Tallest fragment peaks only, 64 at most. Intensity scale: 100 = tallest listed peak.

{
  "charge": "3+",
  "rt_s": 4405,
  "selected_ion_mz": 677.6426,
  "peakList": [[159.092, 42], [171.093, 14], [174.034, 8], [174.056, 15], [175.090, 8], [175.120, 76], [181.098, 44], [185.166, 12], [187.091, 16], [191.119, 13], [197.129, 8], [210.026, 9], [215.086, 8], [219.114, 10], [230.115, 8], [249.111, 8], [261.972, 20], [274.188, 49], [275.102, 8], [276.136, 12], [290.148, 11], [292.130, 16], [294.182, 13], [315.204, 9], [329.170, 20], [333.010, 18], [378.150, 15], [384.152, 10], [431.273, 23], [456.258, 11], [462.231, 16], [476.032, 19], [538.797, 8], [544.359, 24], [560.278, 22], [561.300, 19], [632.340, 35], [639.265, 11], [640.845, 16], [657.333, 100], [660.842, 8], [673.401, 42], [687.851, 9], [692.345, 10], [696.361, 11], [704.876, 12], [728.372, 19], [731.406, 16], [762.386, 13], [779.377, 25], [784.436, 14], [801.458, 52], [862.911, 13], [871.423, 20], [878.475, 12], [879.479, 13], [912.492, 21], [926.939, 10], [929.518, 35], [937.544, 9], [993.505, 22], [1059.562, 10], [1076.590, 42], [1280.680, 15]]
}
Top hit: AFNPTQAEETYSMVTAN(deam)R
Reliability: 0.90
Modifications: deamidation on N17; Error: +0.4 ppm; Matched intensity: 18%; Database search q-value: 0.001; Source protein: Photosystem II D2 protein (psbD, P06007); Protein positions: 234-251; Protein's organism: Chlamydomonas reinhardtii; Stretches of unproven order: A1-F2, N3-Y11
Fragment annotation: y1 at 175.120, y3++ at 181.098, y7 at 779.377, y5 at 561.300, y4 at 462.231, a2 at 191.119, y2 at 290.148, b2 at 219.114, y6 at 692.345

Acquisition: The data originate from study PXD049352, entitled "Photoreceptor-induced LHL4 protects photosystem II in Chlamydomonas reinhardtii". The sample is from Chlamydomonas reinhardtii. Proteolysis: trypsin. Recorded on Orbitrap Exploris 480.